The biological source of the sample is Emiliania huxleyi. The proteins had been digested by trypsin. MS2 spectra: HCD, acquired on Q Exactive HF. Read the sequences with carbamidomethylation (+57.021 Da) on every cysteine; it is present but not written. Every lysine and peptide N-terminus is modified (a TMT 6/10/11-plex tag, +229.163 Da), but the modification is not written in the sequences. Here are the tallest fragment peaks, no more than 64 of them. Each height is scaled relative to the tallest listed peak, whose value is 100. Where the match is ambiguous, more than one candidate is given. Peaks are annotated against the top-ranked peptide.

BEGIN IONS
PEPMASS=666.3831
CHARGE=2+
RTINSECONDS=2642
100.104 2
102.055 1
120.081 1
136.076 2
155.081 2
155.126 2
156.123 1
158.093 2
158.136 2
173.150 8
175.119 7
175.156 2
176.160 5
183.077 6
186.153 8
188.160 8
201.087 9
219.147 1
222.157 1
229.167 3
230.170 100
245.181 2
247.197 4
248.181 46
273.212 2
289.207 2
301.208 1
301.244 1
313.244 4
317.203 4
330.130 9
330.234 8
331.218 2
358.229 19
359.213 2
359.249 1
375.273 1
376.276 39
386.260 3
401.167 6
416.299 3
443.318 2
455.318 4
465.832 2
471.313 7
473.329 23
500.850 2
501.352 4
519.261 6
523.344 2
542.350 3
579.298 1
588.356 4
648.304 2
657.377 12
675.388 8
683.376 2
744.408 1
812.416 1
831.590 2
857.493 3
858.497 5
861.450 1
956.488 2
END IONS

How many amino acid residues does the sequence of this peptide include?
The peptide is 8 residues long.

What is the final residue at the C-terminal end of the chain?
Lysine (K)

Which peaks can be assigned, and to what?
230.170  intact tag
330.234  a1
358.229  b1
359.249  y1-NH3
376.276  y1
443.318  a2
471.313  b2
542.350  b3
588.356  y3
657.377  b4
675.388  y4
744.408  b5
861.450  y6
956.488  b7

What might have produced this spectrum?
QLADSPDK
Assignment confidence: firm, 98%
Other contenders: none

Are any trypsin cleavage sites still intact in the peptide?
None present.

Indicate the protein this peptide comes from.
Light harvesting protein (Lhcf47, R1DLJ5), residues 87 to 94; the same sequence is also encoded elsewhere (other genes: 2).

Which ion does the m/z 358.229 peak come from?
m/z 358.229 is assigned as b1, that is, the first residue (Q), charge 1+.

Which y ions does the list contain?
y1, y3, y4 and y6.